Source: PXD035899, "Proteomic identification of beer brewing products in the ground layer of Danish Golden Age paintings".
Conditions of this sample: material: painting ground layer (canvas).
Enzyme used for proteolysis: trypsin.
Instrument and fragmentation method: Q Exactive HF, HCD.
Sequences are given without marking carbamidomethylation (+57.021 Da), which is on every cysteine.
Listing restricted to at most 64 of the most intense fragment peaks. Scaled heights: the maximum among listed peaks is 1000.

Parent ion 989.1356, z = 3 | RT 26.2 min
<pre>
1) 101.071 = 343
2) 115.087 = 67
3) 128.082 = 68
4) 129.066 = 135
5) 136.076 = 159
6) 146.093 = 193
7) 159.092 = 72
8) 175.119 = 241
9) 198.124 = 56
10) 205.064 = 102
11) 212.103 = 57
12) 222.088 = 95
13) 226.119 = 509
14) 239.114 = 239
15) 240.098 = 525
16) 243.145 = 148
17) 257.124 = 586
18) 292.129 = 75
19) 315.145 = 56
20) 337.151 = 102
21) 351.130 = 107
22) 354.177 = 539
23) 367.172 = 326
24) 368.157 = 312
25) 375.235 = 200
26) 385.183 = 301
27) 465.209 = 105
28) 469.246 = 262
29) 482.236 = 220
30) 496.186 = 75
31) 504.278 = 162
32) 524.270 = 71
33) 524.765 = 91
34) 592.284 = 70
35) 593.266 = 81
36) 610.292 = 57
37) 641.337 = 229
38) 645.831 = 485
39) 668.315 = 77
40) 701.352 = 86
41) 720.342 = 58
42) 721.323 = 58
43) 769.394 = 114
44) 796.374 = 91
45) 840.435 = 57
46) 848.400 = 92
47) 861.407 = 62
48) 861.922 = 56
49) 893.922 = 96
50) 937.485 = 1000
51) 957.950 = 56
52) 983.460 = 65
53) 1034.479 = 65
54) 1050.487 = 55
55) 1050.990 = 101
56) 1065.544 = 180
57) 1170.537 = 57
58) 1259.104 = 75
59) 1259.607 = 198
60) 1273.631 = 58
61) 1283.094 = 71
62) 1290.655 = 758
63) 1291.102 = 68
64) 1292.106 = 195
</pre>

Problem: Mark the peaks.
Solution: 175.119 y1, 375.235 y3, 504.278 y4, 641.337 y5, 769.394 y6, 840.435 y7, 937.485 y8, 469.246 y8 2+, 1065.544 y9, 1290.655 y11, 645.831 y11 2+, 1050.487 y17 2+, 1291.102 y21 2+, 257.124 b2, 385.183 b3, 482.236 b4, 610.292 b5, 524.270 y9-H2O 2+, 524.765 y9-NH3 2+, 1273.631 y11-NH3, 701.352 y12-NH3 2+, 1259.104 y21-CH4SO 2+, 239.114 b2-H2O, 240.098 b2-NH3, 367.172 b3-H2O, 368.157 b3-NH3, 465.209 b4-NH3, 592.284 b5-H2O, 593.266 b5-NH3, 720.342 b6-H2O, 721.323 b6-NH3, 848.400 b7-H2O, 1034.479 b8-H2O, 101.071 a1, 983.460 precursor-NH3 3+, 198.124 QP-CO internal, 205.064 GM(+15.99) internal, 226.119 QP internal, 292.129 YQ internal, 315.145 QW internal, 354.177 QQP internal, 496.186 QGM(+15.99)Y internal, 668.315 PQQQW internal, 796.374 PQQQWQ internal, 136.076 imm Y, 159.092 imm W, 1050.990 y17 2+ isotope, 1259.607 y21-CH4SO 2+ isotope

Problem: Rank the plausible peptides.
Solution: QQQPQQQWQGM(+15.99)YQPQQPAQHESIR
Conf.: confident, 99%

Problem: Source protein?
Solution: Avenin-like b1 (AVNLB, Q2A783, Triticum aestivum), residues 225 to 248; it is shared, with other genes numbering 4.